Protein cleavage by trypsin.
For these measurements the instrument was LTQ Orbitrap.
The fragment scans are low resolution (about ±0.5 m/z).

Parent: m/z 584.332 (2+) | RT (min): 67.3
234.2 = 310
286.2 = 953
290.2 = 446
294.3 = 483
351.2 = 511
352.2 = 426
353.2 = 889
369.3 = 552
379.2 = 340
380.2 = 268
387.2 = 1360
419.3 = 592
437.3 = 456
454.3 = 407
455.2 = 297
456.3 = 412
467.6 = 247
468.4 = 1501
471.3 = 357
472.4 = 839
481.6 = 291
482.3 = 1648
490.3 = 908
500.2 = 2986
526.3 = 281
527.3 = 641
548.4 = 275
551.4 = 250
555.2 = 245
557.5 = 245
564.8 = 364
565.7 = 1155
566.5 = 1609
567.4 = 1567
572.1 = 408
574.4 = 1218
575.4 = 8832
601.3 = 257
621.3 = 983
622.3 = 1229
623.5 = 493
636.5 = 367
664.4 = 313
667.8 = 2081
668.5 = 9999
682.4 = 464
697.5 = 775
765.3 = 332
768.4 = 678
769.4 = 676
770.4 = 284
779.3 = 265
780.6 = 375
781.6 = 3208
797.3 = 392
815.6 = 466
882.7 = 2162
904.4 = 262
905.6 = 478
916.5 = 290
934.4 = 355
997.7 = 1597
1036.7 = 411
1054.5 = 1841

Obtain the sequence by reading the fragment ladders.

The precursor is at m/z 584.332, its charge is 2+, and its neutral mass is 1166.649 Da.

y series, C-terminal residue first, counted from water plus a proton (19.018):
y ion 353.2: +334.2 = unidentified residues
y ion 468.4: +115.2 = D
y ion 567.4: +99.0 = V
y ion 668.5: +101.1 = T
y ion 781.6: +113.1 = L/I
y ion 882.7: +101.1 = T
y ion 997.7: +115.0 = D
y ion 1054.5: +56.8 = G
The last y ion falls 113.2 short of MH+, which corresponds to L/I

b ions read from the N-terminal end; the starting point is a proton (1.007):
b ion 286.2: +285.2 = a mass that would fit E + R, or V + W
b ion 387.2: +101.0 = T
b ion 815.6: +428.4 = unidentified residues
From the last b ion up to MH+ less water: 334.0 = unidentified residues

Together the steps give LGDTLTVD[gap 334.2], with each open stretch written as its mass. Any L could be I.

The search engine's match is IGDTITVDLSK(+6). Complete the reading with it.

LSK(+6) weighs 334.231, for the gap of 334.2.
The peptide's calculated mass is 1166.649 Da.

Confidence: 0.99
Explained peaks: 286.2 [b3], 353.2 [y3], 369.3 [b4-H2O], 387.2 [b4], 468.4 [y4], 482.3 [b5-H2O], 567.4 [y5], 575.4 [precursor-H2O^2+], 668.5 [y6], 682.4 [b7-H2O], 781.6 [y7], 815.6 [b8], 882.7 [y8], 997.7 [y9], 1036.7 [y10-H2O], 1054.5 [y10]